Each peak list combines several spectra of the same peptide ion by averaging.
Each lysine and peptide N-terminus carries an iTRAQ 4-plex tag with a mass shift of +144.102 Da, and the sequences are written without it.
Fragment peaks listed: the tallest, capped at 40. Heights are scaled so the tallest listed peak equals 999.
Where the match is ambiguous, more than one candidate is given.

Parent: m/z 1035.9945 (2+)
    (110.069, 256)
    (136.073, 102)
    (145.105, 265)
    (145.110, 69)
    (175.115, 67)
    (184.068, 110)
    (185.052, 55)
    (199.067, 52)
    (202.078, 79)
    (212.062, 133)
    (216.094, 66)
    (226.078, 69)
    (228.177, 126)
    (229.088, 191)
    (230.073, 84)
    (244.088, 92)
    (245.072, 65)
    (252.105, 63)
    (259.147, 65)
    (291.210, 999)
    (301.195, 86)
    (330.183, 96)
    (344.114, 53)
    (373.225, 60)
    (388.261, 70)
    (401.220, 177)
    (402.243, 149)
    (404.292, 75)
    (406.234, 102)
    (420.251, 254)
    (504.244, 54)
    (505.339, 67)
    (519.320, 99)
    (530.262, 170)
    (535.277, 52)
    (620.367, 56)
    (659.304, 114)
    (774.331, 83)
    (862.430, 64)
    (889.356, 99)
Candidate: NNSNNNEIYSELDEK (90%)
Molecular formula: C80[13C]6H135N23[15N]2O34
Calculated mass: 2069.9745 Da
Order taken from the database: N2-L12
Fragment ions:
    (110.069, 256) (unassigned)
    (136.073, 102) (Y immonium)
    (145.105, 265) (unassigned)
    (145.110, 69) (cleaved tag)
    (175.115, 67) (unassigned)
    (184.068, 110) (unassigned)
    (185.052, 55) (unassigned)
    (199.067, 52) (unassigned)
    (202.078, 79) (unassigned)
    (212.062, 133) (unassigned)
    (216.094, 66) (unassigned)
    (226.078, 69) (unassigned)
    (228.177, 126) (unassigned)
    (229.088, 191) (unassigned)
    (230.073, 84) (unassigned)
    (244.088, 92) (unassigned)
    (245.072, 65) (unassigned)
    (252.105, 63) (unassigned)
    (259.147, 65) (b1)
    (291.210, 999) (y1)
    (301.195, 86) (unassigned)
    (330.183, 96) (unassigned)
    (344.114, 53) (unassigned)
    (373.225, 60) (unassigned)
    (388.261, 70) (unassigned)
    (401.220, 177) (unassigned)
    (402.243, 149) (y2-H2O)
    (404.292, 75) (unassigned)
    (406.234, 102) (unassigned)
    (420.251, 254) (y2)
    (504.244, 54) (unassigned)
    (505.339, 67) (unassigned)
    (519.320, 99) (unassigned)
    (530.262, 170) (unassigned)
    (535.277, 52) (y3)
    (620.367, 56) (unassigned)
    (659.304, 114) (unassigned)
    (774.331, 83) (unassigned)
    (862.430, 64) (unassigned)
    (889.356, 99) (unassigned)

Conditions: Source organism: Plasmodium falciparum. Fragmentation mode: HCD.